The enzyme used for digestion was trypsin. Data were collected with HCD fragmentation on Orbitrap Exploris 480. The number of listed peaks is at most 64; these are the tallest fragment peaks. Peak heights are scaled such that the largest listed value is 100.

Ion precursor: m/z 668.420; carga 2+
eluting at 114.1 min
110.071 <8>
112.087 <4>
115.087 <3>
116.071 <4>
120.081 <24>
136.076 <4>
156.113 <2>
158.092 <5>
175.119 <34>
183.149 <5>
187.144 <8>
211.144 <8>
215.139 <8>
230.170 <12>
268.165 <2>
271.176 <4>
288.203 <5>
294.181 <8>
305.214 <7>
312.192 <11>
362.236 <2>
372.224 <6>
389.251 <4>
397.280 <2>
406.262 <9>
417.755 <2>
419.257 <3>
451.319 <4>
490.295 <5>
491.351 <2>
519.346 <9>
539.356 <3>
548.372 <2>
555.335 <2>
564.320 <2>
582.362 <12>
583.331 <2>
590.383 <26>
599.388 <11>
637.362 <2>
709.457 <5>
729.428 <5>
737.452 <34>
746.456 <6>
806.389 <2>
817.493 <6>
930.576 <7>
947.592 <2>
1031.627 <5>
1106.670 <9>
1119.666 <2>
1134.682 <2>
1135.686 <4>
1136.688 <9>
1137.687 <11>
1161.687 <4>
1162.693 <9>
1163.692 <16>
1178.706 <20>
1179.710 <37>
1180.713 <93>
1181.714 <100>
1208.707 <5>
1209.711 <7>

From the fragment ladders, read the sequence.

The uncharged mass of the precursor at m/z 668.420 (2+) is 1334.825 Da.

y ladder from the C-terminus, baseline water + proton = 19.018:
y1 175.119: +156.101 = R
y2 288.203: +113.084 = L/I
y3 389.251: +101.048 = T
y5 599.388: +210.137 = possibly L/I + P (order not shown)
y6 746.456: +147.068 = F
y7 817.493: +71.037 = A
y8 930.576: +113.083 = L/I
Subtract the last y ion from the whole peptide (MH+): 405.26 = T with the terminal +304.21

b ladder as read from the N-terminus, with a proton (1.007) as the base:
b1 406.262: +405.255 = T with the terminal +304.21
b2 519.346: +113.084 = L/I
b3 590.383: +71.037 = A
b4 737.452: +147.069 = F
b6 947.592: +210.140 = possibly L/I + P (order not shown)
From the final b ion to the full peptide (MH+, water subtracted): 370.23 = residues left unassigned

Together the steps give (+304.21)-TLAF[210.140]TLR, with each open stretch written as its mass. I and L are not distinguished.

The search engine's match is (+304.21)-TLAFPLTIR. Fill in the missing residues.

- PL: calculated 210.137, observed 210.140
Its calculated mass is 1334.825 Da, and the precursor gives 1334.825.

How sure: 0.99
Identified fragments:
* 175.119 = y1
* 288.203 = y2
* 389.251 = y3
* 599.388 = y5
* 746.456 = y6
* 817.493 = y7
* 930.576 = y8
* 406.262 = b1
* 519.346 = b2
* 590.383 = b3
* 737.452 = b4
* 947.592 = b6
* 158.092 = y1-17
* 271.176 = y2-17
* 372.224 = y3-17
* 582.362 = y5-17
* 729.428 = y6-17
* 491.351 = a2
* 709.457 = a4
* 294.181 = PLT-18 internal
* 312.192 = PLT internal
* 112.087 = imm(R-17)
* 120.081 = imm(F)
* 305.214 = whole tag